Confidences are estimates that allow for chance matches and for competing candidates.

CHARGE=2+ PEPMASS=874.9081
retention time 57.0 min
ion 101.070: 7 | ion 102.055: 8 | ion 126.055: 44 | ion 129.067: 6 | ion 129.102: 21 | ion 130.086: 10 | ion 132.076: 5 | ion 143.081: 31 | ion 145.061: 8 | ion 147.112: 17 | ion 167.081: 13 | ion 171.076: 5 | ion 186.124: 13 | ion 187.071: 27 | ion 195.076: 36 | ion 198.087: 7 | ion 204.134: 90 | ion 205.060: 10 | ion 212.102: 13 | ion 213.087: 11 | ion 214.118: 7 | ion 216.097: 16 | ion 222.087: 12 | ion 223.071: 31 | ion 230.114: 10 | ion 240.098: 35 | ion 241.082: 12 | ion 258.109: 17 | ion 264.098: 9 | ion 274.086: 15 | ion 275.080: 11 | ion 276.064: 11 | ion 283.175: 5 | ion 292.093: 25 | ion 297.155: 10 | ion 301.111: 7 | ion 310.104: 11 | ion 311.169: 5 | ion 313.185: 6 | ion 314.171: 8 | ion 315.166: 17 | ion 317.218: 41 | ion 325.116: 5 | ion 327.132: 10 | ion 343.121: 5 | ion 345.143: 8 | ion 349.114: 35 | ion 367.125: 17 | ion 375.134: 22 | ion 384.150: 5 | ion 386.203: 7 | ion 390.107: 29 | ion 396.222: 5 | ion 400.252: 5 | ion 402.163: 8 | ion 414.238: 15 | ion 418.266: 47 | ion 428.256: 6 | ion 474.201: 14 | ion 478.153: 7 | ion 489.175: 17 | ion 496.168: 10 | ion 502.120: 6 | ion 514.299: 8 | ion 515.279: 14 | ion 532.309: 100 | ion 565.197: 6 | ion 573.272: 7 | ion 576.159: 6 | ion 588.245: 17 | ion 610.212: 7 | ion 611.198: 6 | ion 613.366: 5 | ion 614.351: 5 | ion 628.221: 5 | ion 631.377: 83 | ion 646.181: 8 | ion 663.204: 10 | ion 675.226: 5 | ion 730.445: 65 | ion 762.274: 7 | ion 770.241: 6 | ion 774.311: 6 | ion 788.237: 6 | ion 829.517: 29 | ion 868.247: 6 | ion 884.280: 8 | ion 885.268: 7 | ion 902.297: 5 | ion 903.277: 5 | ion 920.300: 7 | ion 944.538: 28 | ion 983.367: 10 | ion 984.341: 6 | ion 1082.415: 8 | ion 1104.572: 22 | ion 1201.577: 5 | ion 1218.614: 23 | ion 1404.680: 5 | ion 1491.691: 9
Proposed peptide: (+42.01)-QSSGENC(+57.02)DVVVNTLGK, firm
Mods: acetylation on the N-terminus and carbamidomethylation on C7 | Formula: C70H117N21O29S | Theoretical neutral mass: 1747.8047 Da | Mass error: -1.7 ppm | Explained intensity: 67% | Bonds covered: 15 of 15 | Species: Homo sapiens | Residues whose order the peaks leave open: none
Assigned peaks:
101.070 → Q immonium
102.055 → E immonium
129.102 → y1-H2O
130.086 → y1-NH3
143.081 → a1
145.061 → internal-SG
147.112 → y1
171.076 → b1
186.124 → y2-H2O
187.071 → internal-GE
198.087 → internal-NT-H2O
204.134 → y2
214.118 → internal-VN
216.097 → internal-NT
230.114 → a2
240.098 → b2-H2O
241.082 → b2-NH3
258.109 → b2
275.080 → internal-NC(+57.02)
276.064 → internal-C(+57.02)D
297.155 → internal-VNT-H2O
313.185 → internal-VVN
314.171 → internal-DVV
315.166 → internal-VNT
317.218 → y3
327.132 → b3-H2O
345.143 → b3
375.134 → internal-C(+57.02)DV
384.150 → b4-H2O
386.203 → internal-NTLG
390.107 → internal-NC(+57.02)D
400.252 → y4-H2O
402.163 → b4
414.238 → internal-VVNT
418.266 → y4
474.201 → internal-C(+57.02)DVV
489.175 → internal-NC(+57.02)DV
514.299 → y5-H2O
515.279 → y5-NH3
532.309 → y5
613.366 → y6-H2O
614.351 → y6-NH3
628.221 → b6-NH3
631.377 → y6
730.445 → y7
829.517 → y8
902.297 → b8-H2O
903.277 → b8-NH3
920.300 → b8
944.538 → y9
1104.572 → y10
1201.577 → y11-NH3
1218.614 → y11
1404.680 → y13

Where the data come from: Sample species: Homo sapiens. Protease used: trypsin. Frag. method: HCD.